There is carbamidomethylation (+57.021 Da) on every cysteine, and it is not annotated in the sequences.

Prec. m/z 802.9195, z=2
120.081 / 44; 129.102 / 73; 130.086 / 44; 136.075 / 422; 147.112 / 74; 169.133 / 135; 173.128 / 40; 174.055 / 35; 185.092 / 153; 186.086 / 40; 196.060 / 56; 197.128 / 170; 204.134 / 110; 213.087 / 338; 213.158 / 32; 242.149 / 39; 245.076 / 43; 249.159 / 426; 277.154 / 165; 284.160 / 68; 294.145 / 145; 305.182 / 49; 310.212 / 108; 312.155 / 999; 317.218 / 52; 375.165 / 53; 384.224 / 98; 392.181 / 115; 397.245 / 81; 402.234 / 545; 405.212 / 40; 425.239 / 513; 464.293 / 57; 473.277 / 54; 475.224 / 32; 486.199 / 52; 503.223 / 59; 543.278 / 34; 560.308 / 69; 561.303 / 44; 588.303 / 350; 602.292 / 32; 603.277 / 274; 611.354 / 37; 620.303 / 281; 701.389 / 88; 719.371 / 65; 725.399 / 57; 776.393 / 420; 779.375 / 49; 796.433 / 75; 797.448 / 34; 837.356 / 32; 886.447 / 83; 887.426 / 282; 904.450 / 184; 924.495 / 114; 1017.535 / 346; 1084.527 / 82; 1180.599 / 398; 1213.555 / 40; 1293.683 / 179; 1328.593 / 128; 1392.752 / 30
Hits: {"DPVLYIQGVW(diox)PTGK": "good"}
Theoretical neutral mass: 1603.8246 Da
Precursor error: -0.1 ppm
Explained intensity: 87%
Bond coverage: 12 of 13
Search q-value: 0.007
Protein: Probable periplasmic serine endoprotease DegP-like (htrA, D8DWJ3)
Residues: 468-481
Organism: Segatella baroniae
Order not shown by the fragments: D1-P2
Peak identities: 312.155 -> b(3) | 402.234 -> y(4) | 425.239 -> b(4) | 249.159 -> int. LY-CO | 136.075 -> Imm-Y | 776.393 -> y(7) | 1180.599 -> y(10) | 588.303 -> b(5) | 1017.535 -> y(9) | 213.087 -> b(2) | 887.426 -> y(8)-NH3 | 620.303 -> y(5) | 603.277 -> y(5)-NH3 | 904.450 -> y(8) | 1293.683 -> y(11) | 197.128 -> int. PV | 277.154 -> int. LY | 185.092 -> a(2) | 294.145 -> b(3)-H2O | 169.133 -> int. PV-CO | 204.134 -> y(2) | 310.212 -> int. PVL | 384.224 -> y(4)-H2O | 701.389 -> b(6) | 886.447 -> y(8)-H2O | 397.245 -> a(4) | 147.112 -> y(1) | 129.102 -> y(1)-H2O | 560.308 -> a(5) | 284.160 -> a(3) | 719.371 -> y(6) | 503.223 -> int. QGVW(diox) | 473.277 -> int. PVLY | 375.165 -> int. GVW(diox) | 305.182 -> y(3) | 130.086 -> y(1)-NH3 | 186.086 -> int. QG | 405.212 -> int. YIQ | 242.149 -> int. IQ | 602.292 -> y(5)-H2O | 213.158 -> int. VL | 1392.752 -> y(12)

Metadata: Source organism: Segatella baroniae B14. Experimental condition: strain: B14; material: cells; medium: M2-B. Proteolysis: trypsin. Mass spectrometer: Q Exactive HF. Fragmentation method: HCD.